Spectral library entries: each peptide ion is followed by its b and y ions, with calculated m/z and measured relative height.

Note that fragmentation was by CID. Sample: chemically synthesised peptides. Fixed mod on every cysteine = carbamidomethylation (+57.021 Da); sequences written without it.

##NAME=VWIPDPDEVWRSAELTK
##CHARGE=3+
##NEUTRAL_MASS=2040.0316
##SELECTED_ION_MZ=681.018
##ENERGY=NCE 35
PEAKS
248.160 (1) "y2"; 286.155 (163) "b2"; 324.682 (1) "y6++"; 361.245 (2) "y3"; 399.239 (75) "b3";
490.287 (2) "y4"; 495.772 (1) "y8++"; 496.292 (3) "b4"; 545.306 (11) "y9++"; 561.324 (1) "y5";
609.828 (4) "y10++"; 611.319 (4) "b5"; 667.341 (3) "y11++"; 697.349 (1) "b11++"; 708.372 (1) "b6";
715.867 (30) "y12++"; 740.865 (1) "b12++"; 773.381 (7) "y13++"; 776.383 (1) "b13++"; 804.457 (2) "y7";
821.907 (999) "y14++"; 823.398 (188) "b7"; 840.904 (1) "b14++"; 878.449 (345) "y15++"; 897.446 (1) "b15++";
947.970 (1) "b16++"; 952.441 (1) "b8"; 971.489 (11) "y16++"; 990.537 (1) "y8"; 1051.510 (1) "b9";
1089.605 (1) "y9"; 1218.648 (1) "y10"; 1237.589 (1) "b10"; 1430.727 (1) "y12"

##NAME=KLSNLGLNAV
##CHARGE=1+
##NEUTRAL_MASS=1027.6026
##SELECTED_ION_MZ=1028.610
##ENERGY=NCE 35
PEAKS
303.166 (3) "y3"; 329.218 (11) "b3"; 416.250 (11) "y4"; 443.261 (48) "b4"; 473.272 (13) "y5";
556.345 (216) "b5"; 586.356 (61) "y6"; 613.367 (115) "b6"; 700.399 (49) "y7"; 726.451 (730) "b7";
787.431 (81) "y8"; 840.494 (564) "b8"; 900.515 (72) "y9"; 911.531 (999) "b9"

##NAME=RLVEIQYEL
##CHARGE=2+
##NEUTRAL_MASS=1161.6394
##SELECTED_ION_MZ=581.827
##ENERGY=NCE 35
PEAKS
261.145 (41) "y2"; 270.192 (6) "b2"; 306.197 (3) "b5++"; 369.261 (44) "b3"; 370.227 (18) "b6++";
424.208 (137) "y3"; 451.758 (171) "b7++"; 498.303 (56) "b4"; 516.280 (999) "b8++"; 552.266 (112) "y4";
611.388 (195) "b5"; 665.350 (32) "y5"; 739.446 (379) "b6"; 794.393 (21) "y6"; 893.461 (6) "y7";
902.509 (217) "b7"; 1031.552 (142) "b8"

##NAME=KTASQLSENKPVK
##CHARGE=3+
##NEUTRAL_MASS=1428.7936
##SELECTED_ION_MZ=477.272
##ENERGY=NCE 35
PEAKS
147.113 (22) "y1"; 151.097 (4) "b3++"; 172.121 (1) "y3++"; 230.150 (4) "b2"; 236.168 (5) "y4++";
246.181 (9) "y2"; 258.642 (4) "b5++"; 293.190 (59) "y5++"; 301.187 (16) "b3"; 315.184 (3) "b6++";
343.234 (80) "y3"; 357.711 (6) "y6++"; 358.701 (17) "b7++"; 388.219 (13) "b4"; 401.227 (71) "y7++";
457.769 (31) "y8++"; 471.329 (454) "y4"; 516.278 (53) "b5"; 521.798 (18) "y9++"; 544.291 (13) "b10++";
565.314 (154) "y10++"; 585.372 (77) "y5"; 592.817 (27) "b11++"; 600.833 (321) "y11++"; 629.362 (62) "b6";
642.351 (254) "b12++"; 651.357 (999) "y12++"; 714.414 (49) "y6"; 716.394 (22) "b7"; 801.446 (100) "y7";
845.436 (27) "b8"; 914.531 (14) "y8"; 959.479 (10) "b9"; 1042.589 (1) "y9"; 1087.574 (1) "b10";
1129.621 (2) "y10"

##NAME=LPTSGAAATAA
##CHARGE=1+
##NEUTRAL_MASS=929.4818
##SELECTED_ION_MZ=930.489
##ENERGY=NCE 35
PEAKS
312.192 (11) "b3"; 333.177 (2) "y4"; 399.224 (13) "b4"; 404.214 (7) "y5"; 456.245 (12) "b5";
475.251 (6) "y6"; 527.282 (127) "b6"; 532.273 (20) "y7"; 598.320 (327) "b7"; 619.305 (45) "y8";
669.357 (601) "b8"; 720.352 (36) "y9"; 770.404 (407) "b9"; 817.405 (62) "y10"; 841.441 (999) "b10"

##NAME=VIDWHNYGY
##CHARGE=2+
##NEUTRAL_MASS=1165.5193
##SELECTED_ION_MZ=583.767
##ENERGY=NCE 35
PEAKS
182.081 (84) "y1"; 213.160 (164) "b2"; 239.103 (135) "y2"; 326.166 (1) "b5++"; 327.138 (1) "y5++";
328.187 (67) "b3"; 383.188 (4) "b6++"; 402.166 (39) "y3"; 420.177 (1) "y6++"; 464.719 (20) "b7++";
477.691 (42) "y7++"; 493.230 (85) "b8++"; 514.266 (17) "b4"; 516.209 (33) "y4"; 534.233 (39) "y8++";
651.325 (44) "b5"; 653.268 (67) "y5"; 765.368 (64) "b6"; 839.347 (125) "y6"; 928.431 (287) "b7";
954.374 (999) "y7"; 985.453 (313) "b8"; 1067.458 (37) "y8"

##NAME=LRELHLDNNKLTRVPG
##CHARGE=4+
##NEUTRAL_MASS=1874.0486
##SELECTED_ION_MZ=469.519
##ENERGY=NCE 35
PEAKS
173.092 (404) "y2"; 200.121 (46) "b3++"; 217.131 (1) "b5+++"; 254.826 (3) "b6+++"; 256.663 (6) "b4++";
265.158 (2) "y5++"; 270.192 (38) "b2"; 272.160 (13) "y3"; 293.168 (2) "b7+++"; 295.515 (5) "y8+++";
321.700 (220) "y6++"; 325.193 (427) "b5++"; 333.530 (7) "y9+++"; 369.196 (38) "b9+++"; 381.735 (125) "b6++";
385.748 (47) "y7++"; 399.235 (416) "b3"; 409.567 (95) "y11+++"; 411.895 (24) "b10+++"; 428.262 (113) "y4";
439.248 (306) "b7++"; 449.589 (700) "b11+++"; 455.253 (177) "y12+++"; 483.272 (12) "b12+++"; 492.948 (602) "y13+++";
496.270 (102) "b8++"; 499.791 (131) "y9++"; 512.319 (133) "b4"; 529.309 (999) "y5"; 535.306 (93) "b13+++";
553.291 (394) "b9++"; 557.304 (167) "y10++"; 568.329 (176) "b14+++"; 600.680 (46) "b15+++"; 613.846 (594) "y11++";
617.339 (596) "b10++"; 642.393 (614) "y6"; 649.378 (150) "b5"; 682.376 (22) "y12++"; 724.404 (6) "b12++";
738.918 (26) "y13++"; 762.462 (30) "b6"; 770.488 (11) "y7"; 803.439 (3) "y14++"; 877.489 (12) "b7";
884.531 (1) "y8"; 991.532 (7) "b8"; 1105.575 (4) "b9"